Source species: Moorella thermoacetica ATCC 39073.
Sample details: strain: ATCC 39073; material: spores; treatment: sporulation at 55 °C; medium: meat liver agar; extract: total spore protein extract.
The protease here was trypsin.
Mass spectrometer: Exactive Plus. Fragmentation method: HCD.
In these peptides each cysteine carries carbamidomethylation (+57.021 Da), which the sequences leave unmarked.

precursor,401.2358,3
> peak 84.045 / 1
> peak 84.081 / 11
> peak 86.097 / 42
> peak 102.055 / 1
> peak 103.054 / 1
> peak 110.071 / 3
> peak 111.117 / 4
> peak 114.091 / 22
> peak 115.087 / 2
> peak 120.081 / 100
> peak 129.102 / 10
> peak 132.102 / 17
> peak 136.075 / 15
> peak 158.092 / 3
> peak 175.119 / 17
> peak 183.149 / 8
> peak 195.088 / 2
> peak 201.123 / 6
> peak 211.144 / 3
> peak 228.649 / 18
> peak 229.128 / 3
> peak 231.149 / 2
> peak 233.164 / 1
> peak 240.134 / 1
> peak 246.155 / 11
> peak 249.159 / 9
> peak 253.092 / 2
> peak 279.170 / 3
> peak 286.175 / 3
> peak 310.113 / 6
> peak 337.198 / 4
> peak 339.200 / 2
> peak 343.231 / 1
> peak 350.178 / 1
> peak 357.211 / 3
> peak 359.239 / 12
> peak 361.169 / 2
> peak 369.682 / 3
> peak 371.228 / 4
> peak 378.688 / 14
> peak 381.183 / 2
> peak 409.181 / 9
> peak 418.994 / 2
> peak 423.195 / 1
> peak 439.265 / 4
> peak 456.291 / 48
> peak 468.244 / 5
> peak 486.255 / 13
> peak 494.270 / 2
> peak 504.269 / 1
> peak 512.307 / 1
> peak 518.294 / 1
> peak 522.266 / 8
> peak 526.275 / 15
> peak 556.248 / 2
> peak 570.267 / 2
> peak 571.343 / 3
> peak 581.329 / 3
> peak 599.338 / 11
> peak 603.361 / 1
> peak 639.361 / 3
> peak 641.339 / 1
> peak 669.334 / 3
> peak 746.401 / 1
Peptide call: DLKEIFPIAR
Estimated confidence: 99%
Modified residues: none | Molecular formula: C56H92N14O15 | Theoretical neutral mass: 1200.6867 Da | Mass error: -0.9 ppm | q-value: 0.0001 | Neutral mass: 1200.686 Da | Stretches of unproven order: D1-K3
Fragment assignments: immonium E-18 at 84.045, immonium K-17 at 84.081, immonium L/I at 86.097, immonium E at 102.055, immonium F at 120.081, y1-17 at 158.092, y1 at 175.119, int. PI-28 at 183.149, a2 at 201.123, int. PI at 211.144, y4^2 at 228.649, y2-17 at 229.128, y2 at 246.155, b3-18 at 339.200, b3 at 357.211, y3 at 359.239, int. LKE at 371.228, y4-17 at 439.265, y4 at 456.291, b4-18 at 468.244, b4 at 486.255, int. KEIF at 518.294, a5 at 571.343, b5-18 at 581.329, b5 at 599.338, y5 at 603.361, b6 at 746.401